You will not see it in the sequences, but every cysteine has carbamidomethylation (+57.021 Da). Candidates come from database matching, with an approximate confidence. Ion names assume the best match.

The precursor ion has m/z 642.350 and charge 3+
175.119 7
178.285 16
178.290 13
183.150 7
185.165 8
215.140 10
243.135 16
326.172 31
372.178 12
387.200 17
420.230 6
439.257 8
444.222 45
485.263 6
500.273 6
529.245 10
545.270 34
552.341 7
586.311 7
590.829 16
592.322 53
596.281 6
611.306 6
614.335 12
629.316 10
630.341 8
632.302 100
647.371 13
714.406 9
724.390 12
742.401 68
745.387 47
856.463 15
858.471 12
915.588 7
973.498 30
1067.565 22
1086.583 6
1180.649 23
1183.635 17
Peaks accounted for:
175.119  y1
387.200  y3
444.222  y4
545.270  y5
632.302  y6
745.387  y7
858.471  y8
973.498  y9
1086.583  y10
1183.635  y11
592.322  y11++
243.135  b2
372.178  b3
485.263  b4
586.311  b5
742.401  b7
1067.565  b10
1180.649  b11
724.390  b7-H2O
215.140  a2
714.406  a7
326.172  internal PID
439.257  internal PIDI
552.341  internal PIDII
Best candidate: IEELTGVPIDIISTGPDR
Match confidence: high
Alternative assignments: none found
PTMs: none; Matched intensity: 79%; From protein: Adenylosuccinate synthetase (purA, P0A7D6); Observed mass: 1924.028 Da

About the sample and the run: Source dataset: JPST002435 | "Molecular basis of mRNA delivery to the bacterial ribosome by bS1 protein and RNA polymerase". The specimen is from Escherichia coli. Conditions of this sample: fraction: peptide SEC fraction 8. Proteolysis: trypsin. For these measurements the instrument was Orbitrap Fusion Lumos and fragmentation was done by HCD.